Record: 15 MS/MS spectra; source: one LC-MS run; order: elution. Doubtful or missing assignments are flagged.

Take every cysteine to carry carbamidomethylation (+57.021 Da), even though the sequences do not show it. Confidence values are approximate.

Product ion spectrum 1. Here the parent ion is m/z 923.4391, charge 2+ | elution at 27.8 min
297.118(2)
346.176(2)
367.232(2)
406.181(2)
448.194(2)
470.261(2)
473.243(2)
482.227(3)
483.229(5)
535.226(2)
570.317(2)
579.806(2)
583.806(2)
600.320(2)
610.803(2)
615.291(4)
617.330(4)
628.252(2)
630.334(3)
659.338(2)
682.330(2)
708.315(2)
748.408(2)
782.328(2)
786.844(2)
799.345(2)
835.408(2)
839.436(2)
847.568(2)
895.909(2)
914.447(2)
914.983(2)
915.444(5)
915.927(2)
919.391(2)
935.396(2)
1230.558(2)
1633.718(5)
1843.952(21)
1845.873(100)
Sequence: no peptide assigned
Precursor neutral mass: 1844.864 Da

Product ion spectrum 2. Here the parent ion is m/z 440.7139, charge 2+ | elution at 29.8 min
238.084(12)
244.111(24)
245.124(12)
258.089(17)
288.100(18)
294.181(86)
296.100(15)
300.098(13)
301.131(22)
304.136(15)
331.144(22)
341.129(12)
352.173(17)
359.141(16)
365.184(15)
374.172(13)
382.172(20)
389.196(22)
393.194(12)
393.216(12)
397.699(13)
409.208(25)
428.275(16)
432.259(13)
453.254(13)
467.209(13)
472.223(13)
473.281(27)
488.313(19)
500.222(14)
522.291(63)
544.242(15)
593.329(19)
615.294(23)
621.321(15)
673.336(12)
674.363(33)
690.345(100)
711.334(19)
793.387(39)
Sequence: SMS[Dehydrated]AIDFK
Conf.: low
Next best: S[Dehydrated]MSAIDFK, very low
Same sequence; the site is what is uncertain.
Taxon: Caulobacter vibrioides
Precursor neutral mass: 879.413 Da
Fragment ions under the best match: 294.181 [y2]; 409.208 [y3]; 522.291 [y4]; 593.329 [y5]; 793.387 [y7]; 288.100 [b3]; 359.141 [b4]; 472.223 [b5]; 341.129 [b4-H2O]; 331.144 [a4]

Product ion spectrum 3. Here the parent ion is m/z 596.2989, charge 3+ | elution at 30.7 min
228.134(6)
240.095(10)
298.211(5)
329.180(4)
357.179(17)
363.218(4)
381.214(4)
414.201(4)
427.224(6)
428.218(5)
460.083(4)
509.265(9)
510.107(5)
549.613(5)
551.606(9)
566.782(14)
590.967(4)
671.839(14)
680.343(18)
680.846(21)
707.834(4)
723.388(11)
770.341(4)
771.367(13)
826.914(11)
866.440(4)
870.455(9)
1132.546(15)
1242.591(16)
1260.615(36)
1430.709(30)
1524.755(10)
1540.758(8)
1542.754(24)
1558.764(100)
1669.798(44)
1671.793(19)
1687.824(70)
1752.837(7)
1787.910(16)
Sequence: VQQ[Deamidated]AVQDFFGREPHK
Conf.: high
Next best: VQ[Deamidated]QAVQDFFGREPHK, very low
Same sequence; the site is what is uncertain.
Taxon: Caulobacter vibrioides
Precursor neutral mass: 1785.875 Da
Fragment ions under the best match: 723.388 [y6]; 870.455 [y7]; 509.265 [y8++]; 1132.546 [y9]; 566.782 [y9++]; 1260.615 [y10]; 680.343 [y11++]; 1430.709 [y12]; 1687.824 [y14]; 228.134 [b2]; 357.179 [b3]; 428.218 [b4]; 427.224 [y7-NH3++]; 1242.591 [y10-H2O]; 671.839 [y11-NH3++]; 1542.754 [y13-NH3]; 771.367 [y13-H2O++]; 1669.798 [y14-H2O]; 329.180 [a3]; 414.201 [int. AVQD]; 680.846 [y11++ isotope]

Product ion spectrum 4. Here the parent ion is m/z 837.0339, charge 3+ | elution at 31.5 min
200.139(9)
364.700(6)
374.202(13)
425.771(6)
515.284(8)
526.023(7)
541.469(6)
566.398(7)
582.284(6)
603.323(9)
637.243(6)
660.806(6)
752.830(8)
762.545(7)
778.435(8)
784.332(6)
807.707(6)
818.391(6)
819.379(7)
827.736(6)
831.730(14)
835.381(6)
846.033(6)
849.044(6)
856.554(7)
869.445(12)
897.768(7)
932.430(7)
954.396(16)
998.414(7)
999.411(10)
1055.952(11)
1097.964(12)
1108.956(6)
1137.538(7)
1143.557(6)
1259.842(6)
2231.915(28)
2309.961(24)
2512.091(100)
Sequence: AKDSLSAGCDVVLHCN[Deamidated]GDMAEMK
Conf.: low
Precursor neutral mass: 2508.080 Da
Fragment ions: 752.830 [y13++]; 954.396 [y17++]; 1097.964 [y20++]; 2309.961 [y21]; 200.139 [b2]; 515.284 [b5]; 2231.915 [b21]

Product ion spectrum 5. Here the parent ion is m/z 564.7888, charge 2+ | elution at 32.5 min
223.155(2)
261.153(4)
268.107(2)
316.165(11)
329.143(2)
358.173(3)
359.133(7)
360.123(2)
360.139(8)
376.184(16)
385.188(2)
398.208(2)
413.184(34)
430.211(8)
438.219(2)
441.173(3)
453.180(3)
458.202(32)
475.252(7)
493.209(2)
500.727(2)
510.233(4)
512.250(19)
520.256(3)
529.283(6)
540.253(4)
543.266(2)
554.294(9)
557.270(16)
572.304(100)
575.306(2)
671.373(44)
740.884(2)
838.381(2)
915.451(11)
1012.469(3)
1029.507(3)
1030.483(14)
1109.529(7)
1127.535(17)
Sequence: VD[Dehydrated]FNVPVDGGK
Conf.: high
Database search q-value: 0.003
Taxon: Caulobacter vibrioides
Precursor neutral mass: 1127.563 Da
Fragment ions: 261.153 [y3]; 376.184 [y4]; 475.252 [y5]; 572.304 [y6]; 671.373 [y7]; 1029.507 [y10]; 458.202 [b4]; 557.270 [b5]; 358.173 [y4-H2O]; 554.294 [y6-H2O]; 915.451 [y9-NH3]; 1012.469 [y10-NH3]; 441.173 [b4-NH3]; 540.253 [b5-NH3]; 316.165 [a3]; 430.211 [a4]; 329.143 [int. VDGG]; 359.133 [int. D[Dehydrated]FN]

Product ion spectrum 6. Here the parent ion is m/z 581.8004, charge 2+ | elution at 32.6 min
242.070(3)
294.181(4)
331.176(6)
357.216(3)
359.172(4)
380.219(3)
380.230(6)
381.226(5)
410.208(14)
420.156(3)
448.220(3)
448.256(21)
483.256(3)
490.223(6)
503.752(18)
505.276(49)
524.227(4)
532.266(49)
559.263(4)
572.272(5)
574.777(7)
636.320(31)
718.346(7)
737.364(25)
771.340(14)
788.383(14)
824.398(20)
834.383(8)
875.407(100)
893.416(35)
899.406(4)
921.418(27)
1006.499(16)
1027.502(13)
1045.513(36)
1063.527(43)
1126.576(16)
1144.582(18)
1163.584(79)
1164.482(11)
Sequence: VGLS[Dehydrated]STMGPGFK
Conf.: moderate
Next best: VGLSS[Dehydrated]TMGPGFK, very low
Same sequence; the site is what is uncertain.
Taxon: Caulobacter vibrioides
Precursor neutral mass: 1161.586 Da
Fragment ions under the best match: 294.181 [y2]; 448.256 [y4]; 505.276 [y5]; 636.320 [y6]; 737.364 [y7]; 824.398 [y8]; 893.416 [y9]; 1006.499 [y10]; 503.752 [y10++]; 1063.527 [y11]; 532.266 [y11++]; 875.407 [y9-H2O]; 1045.513 [y11-H2O]; 359.172 [int. GPGF]

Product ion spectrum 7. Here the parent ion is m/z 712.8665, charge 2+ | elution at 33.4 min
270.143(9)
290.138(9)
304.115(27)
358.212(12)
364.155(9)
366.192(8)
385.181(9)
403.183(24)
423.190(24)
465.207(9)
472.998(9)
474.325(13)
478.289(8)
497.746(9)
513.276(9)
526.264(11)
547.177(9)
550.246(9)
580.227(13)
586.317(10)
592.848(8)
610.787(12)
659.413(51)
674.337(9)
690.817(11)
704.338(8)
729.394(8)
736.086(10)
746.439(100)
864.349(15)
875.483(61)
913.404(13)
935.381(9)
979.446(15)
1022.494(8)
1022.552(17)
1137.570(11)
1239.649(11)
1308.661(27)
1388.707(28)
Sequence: VSTDFESGQTILK
Conf.: very high
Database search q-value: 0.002
Taxon: Caulobacter vibrioides
Precursor neutral mass: 1423.718 Da
Fragment ions: 474.325 [y4]; 659.413 [y6]; 746.439 [y7]; 875.483 [y8]; 1022.552 [y9]; 1137.570 [y10]; 403.183 [b4]; 550.246 [b5]; 270.143 [b3-H2O]; 304.115 [int. STD]

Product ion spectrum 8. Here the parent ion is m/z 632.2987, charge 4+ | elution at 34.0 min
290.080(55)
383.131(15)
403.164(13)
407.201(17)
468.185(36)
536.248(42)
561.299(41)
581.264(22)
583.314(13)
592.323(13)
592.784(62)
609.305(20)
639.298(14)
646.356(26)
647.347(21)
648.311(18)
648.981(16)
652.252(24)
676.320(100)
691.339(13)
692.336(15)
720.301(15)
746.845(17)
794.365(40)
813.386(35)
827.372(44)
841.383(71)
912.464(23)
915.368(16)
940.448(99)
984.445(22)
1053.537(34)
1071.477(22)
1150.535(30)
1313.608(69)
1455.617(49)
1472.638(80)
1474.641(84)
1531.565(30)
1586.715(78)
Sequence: IGADHSPYVICELSGNHN[Deamidated]GSLER
Conf.: very high
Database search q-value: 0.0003
Taxon: Caulobacter vibrioides
Precursor neutral mass: 2525.166 Da
Fragment ions: 561.299 [y5]; 676.320 [y6]; 813.386 [y7]; 407.201 [y7++]; 984.445 [y9]; 1071.477 [y10]; 536.248 [y10++]; 592.784 [y11++]; 1313.608 [y12]; 1586.715 [y14]; 581.264 [b6]; 841.383 [b8]; 940.448 [b9]; 1053.537 [b10]; 648.311 [y12-H2O++]; 1455.617 [y13-H2O]; 290.080 [int. CE]; 403.164 [int. ICE]

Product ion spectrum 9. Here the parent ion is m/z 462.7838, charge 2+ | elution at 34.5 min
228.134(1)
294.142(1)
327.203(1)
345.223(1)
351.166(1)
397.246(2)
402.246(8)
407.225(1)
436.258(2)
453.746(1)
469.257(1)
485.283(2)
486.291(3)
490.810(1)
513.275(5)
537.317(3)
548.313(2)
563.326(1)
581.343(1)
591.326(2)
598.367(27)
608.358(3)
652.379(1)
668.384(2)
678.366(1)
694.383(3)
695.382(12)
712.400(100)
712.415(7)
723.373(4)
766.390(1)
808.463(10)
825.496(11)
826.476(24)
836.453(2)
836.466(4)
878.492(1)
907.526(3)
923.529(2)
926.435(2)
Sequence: VINLT[Dehydrated]GLGR
Conf.: high
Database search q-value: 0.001
Taxon: Caulobacter vibrioides
Precursor neutral mass: 923.553 Da
Fragment ions: 345.223 [y3]; 402.246 [y4]; 485.283 [y5]; 598.367 [y6]; 712.415 [y7]; 825.496 [y8]; 327.203 [b3]; 581.343 [y6-NH3]; 695.382 [y7-NH3]; 808.463 [y8-NH3]; 228.134 [int. GLG]

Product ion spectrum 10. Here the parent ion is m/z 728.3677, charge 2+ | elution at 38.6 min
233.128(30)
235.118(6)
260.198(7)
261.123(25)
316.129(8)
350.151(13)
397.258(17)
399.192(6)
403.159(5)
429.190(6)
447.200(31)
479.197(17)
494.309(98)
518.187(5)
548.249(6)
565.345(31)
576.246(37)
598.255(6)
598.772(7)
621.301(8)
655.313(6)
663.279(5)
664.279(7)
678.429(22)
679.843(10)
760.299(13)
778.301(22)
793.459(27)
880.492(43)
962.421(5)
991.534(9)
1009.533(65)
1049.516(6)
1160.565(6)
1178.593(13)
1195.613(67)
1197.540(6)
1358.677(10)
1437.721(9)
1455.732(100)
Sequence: PYWESDIAPHLK
Conf.: very high
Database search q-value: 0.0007
Taxon: Caulobacter vibrioides
Precursor neutral mass: 1454.721 Da
Fragment ions: 260.198 [y2]; 397.258 [y3]; 494.309 [y4]; 565.345 [y5]; 678.429 [y6]; 793.459 [y7]; 880.492 [y8]; 1009.533 [y9]; 1195.613 [y10]; 1358.677 [y11]; 679.843 [y11++]; 261.123 [b2]; 447.200 [b3]; 576.246 [b4]; 663.279 [b5]; 778.301 [b6]; 962.421 [b8]; 598.772 [b10++]; 655.313 [b11++]; 991.534 [y9-H2O]; 1178.593 [y10-NH3]; 429.190 [b3-H2O]; 760.299 [b6-H2O]; 233.128 [a2]; 548.249 [a4]; 1455.732 [prec]; 235.118 [int. PH]; 316.129 [int. WE]; 350.151 [int. YW]; 403.159 [int. WES]; 518.187 [int. WESD]

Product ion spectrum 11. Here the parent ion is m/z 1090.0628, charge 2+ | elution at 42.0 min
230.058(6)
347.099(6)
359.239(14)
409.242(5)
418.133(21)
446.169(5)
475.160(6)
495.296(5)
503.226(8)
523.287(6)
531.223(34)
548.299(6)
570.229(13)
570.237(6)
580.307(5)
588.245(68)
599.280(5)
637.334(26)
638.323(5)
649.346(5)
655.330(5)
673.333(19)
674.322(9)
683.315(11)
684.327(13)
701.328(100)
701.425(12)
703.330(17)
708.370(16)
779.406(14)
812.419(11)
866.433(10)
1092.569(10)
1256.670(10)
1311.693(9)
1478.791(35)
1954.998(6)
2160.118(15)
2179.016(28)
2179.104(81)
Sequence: N[Deamidated]CAALGIPAGTNIIYTSSVAGK
Conf.: high
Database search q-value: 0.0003
Taxon: Caulobacter vibrioides
Precursor neutral mass: 2178.111 Da
Fragment ions: 548.299 [y6]; 649.346 [y7]; 812.419 [y8]; 1478.791 [y15]; 347.099 [b3]; 418.133 [b4]; 531.223 [b5]; 588.245 [b6]; 701.328 [b7]; 570.237 [b6-H2O]; 683.315 [b7-H2O]; 503.226 [a5]; 673.333 [a7]; 2179.104 [prec]

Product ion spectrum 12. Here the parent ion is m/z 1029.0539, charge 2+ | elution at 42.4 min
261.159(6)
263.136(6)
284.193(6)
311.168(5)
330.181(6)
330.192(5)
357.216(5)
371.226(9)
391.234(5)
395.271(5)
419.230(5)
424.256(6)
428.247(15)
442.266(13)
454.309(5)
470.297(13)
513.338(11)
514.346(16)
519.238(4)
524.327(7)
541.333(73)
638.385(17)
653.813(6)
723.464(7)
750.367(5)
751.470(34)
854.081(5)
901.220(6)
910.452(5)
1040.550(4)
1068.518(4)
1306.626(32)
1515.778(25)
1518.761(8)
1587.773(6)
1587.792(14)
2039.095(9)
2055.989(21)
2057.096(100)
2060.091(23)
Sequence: none found
Precursor neutral mass: 2056.093 Da

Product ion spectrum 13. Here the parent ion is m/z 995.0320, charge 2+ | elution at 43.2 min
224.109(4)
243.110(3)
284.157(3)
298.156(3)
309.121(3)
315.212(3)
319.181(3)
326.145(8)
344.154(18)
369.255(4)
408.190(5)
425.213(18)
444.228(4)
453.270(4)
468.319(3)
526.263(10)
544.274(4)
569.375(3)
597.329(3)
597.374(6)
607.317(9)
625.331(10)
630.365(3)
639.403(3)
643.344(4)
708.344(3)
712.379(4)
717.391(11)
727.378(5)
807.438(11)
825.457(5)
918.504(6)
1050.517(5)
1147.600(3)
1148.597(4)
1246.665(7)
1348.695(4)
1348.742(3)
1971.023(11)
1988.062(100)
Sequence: IAALIEVLDGNHGYALYR picked at isotope +1
Conf.: low
Next best: LMRTQADRVTGPPFLMR, very low
Different peptides fit this precursor.
Precursor neutral mass: 1988.049 Da (M+1 peak)
Fragment ions under the best match: 1050.517 [y9]; 369.255 [b4]; 1246.665 [b12]; 643.344 [b13-H2O++]; 1988.062 [prec]

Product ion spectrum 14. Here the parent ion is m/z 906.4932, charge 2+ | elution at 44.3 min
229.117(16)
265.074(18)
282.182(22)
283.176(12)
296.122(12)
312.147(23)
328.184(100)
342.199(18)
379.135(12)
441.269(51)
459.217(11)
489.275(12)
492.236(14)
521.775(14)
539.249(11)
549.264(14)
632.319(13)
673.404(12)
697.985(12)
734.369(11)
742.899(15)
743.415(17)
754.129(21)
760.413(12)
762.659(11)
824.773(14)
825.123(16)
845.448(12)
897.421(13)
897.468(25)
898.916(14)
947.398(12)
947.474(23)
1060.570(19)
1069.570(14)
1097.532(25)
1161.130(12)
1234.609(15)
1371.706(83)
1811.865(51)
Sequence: EVVIPDVITVQ[Deamidated]ELSNR
Conf.: low
Precursor neutral mass: 1810.972 Da
Fragment ions: 489.275 [y4]; 947.474 [y8]; 1371.706 [y12]; 742.899 [y13++]; 229.117 [b2]; 328.184 [b3]; 441.269 [b4]; 521.775 [y9-H2O++]

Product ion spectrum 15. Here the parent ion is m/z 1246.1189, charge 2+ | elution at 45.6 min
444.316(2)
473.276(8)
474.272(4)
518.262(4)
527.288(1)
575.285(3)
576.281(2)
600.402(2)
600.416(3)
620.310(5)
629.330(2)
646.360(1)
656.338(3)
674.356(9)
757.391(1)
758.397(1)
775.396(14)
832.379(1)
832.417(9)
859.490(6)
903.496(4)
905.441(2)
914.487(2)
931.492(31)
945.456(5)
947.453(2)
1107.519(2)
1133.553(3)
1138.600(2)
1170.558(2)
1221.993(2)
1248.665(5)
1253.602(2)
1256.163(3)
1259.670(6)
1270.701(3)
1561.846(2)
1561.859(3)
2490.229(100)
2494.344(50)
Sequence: ILGMVDGCVLLVDAEEGVM[Oxidation]PQTK picked at isotope +1
Conf.: high
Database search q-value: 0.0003
Taxon: Caulobacter vibrioides
Precursor neutral mass: 2490.223 Da (M+1 peak)
Fragment ions: 473.276 [y4]; 620.310 [y5]; 905.441 [y8]; 629.330 [b6]; 945.456 [b9]; 1270.701 [b12]; 758.397 [y7-H2O]; 2490.229 [prec]

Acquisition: Sample: Caulobacter vibrioides NA1000. Sample conditions: strain: NA1000; material: whole cells. Digestion: trypsin. Mass spectrometer used: timsTOF Pro.